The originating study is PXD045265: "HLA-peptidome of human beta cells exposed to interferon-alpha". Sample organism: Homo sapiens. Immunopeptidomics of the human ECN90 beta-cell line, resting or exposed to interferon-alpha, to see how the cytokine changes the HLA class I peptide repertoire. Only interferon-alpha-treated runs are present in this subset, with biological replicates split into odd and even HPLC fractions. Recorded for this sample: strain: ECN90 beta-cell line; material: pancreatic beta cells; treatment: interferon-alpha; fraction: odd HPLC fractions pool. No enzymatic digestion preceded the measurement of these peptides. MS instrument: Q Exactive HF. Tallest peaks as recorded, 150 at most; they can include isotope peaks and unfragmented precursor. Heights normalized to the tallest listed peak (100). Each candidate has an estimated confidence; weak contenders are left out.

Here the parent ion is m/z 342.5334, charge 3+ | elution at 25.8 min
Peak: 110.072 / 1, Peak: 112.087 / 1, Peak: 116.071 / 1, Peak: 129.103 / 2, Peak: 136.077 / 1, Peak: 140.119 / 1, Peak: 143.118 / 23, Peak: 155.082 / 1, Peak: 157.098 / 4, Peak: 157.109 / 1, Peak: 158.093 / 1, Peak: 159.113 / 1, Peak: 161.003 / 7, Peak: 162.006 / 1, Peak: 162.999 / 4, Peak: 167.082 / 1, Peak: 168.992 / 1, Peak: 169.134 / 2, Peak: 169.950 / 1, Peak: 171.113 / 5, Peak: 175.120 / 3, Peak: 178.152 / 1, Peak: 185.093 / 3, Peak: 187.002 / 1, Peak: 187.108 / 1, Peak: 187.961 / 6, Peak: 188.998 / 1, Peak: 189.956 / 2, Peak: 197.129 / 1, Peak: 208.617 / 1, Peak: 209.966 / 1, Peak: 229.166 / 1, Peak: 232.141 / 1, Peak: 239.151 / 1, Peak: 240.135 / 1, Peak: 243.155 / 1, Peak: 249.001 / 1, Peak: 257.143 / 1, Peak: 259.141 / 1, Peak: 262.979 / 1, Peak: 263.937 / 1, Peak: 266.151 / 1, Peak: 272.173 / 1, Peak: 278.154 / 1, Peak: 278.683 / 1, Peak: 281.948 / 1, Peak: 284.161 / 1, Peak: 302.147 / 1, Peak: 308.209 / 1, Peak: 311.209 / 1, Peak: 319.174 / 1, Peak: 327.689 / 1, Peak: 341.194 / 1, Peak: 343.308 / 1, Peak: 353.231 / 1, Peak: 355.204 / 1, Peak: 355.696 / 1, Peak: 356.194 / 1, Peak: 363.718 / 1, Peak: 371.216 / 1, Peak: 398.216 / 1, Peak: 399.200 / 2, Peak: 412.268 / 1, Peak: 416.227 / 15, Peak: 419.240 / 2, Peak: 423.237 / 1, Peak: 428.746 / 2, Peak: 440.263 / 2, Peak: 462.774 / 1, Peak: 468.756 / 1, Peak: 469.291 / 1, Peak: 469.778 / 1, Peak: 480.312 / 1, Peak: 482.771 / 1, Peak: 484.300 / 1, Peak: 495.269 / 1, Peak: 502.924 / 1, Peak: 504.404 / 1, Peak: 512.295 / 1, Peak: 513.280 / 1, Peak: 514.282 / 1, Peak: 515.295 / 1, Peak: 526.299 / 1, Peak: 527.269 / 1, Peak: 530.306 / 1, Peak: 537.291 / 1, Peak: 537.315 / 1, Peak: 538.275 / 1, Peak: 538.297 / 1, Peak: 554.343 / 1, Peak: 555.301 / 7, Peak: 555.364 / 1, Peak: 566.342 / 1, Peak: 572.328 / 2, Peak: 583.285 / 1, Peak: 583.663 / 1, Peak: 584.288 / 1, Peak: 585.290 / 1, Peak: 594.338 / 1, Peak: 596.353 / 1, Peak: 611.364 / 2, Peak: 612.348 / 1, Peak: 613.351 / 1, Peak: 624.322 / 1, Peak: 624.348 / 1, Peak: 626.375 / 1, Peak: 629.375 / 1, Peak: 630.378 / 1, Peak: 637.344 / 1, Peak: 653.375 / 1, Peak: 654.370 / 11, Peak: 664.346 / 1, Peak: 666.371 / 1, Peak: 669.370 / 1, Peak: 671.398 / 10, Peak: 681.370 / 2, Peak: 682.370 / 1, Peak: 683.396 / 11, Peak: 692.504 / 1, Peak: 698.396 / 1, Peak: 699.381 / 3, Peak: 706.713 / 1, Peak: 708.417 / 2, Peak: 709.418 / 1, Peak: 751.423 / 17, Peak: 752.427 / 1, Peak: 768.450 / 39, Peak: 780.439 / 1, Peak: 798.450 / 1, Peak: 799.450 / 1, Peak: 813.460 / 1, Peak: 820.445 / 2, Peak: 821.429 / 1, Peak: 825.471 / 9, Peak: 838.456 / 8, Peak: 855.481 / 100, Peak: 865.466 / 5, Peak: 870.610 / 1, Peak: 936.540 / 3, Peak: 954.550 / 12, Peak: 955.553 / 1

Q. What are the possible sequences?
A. AVSPVRPSGR, 0.99

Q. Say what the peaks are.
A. 112.087: imm R-17, 143.118: a2, 157.098: internal SP-28, 157.109: y1-18, 158.093: y1-17, 159.113: internal VS-28, 167.082: internal SP-18, 169.134: internal PV-28, 171.113: b2, 175.120: y1, 185.093: internal SP, 187.108: internal VS, 197.129: internal PV, 208.617: y4^2+, 232.141: y2, 240.135: b3-18, 266.151: internal VSP-18, 278.154: y5-17^2+, 284.161: internal VSP, 302.147: y3-17, 319.174: y3, 327.689: y6-17^2+, 341.194: internal RPS, 353.231: internal PVR, 398.216: y4-18, 399.200: y4-17, 416.227: y4, 419.240: y8-18^2+, 440.263: internal SPVR, 537.315: internal PVRPS, 555.301: y5-17, 572.328: y5, 594.338: internal PVRPSG, 654.370: y6-17, 671.398: y6, 751.423: y7-17, 752.427: y7-17 13C, 768.450: y7, 838.456: y8-17, 855.481: y8, 936.540: y9-18, 954.550: y9, 955.553: y9 13C

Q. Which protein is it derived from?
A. DNA-binding protein inhibitor ID-4 (ID4, P47928), residues 3 to 12.

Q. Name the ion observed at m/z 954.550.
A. The ion at m/z 954.550 is y9, corresponding to the last 9 residues (VSPVRPSGR), charge 1+.

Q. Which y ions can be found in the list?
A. y1, y2, y3, y4, y5, y6, y7, y8 and y9.

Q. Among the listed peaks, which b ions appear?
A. b2.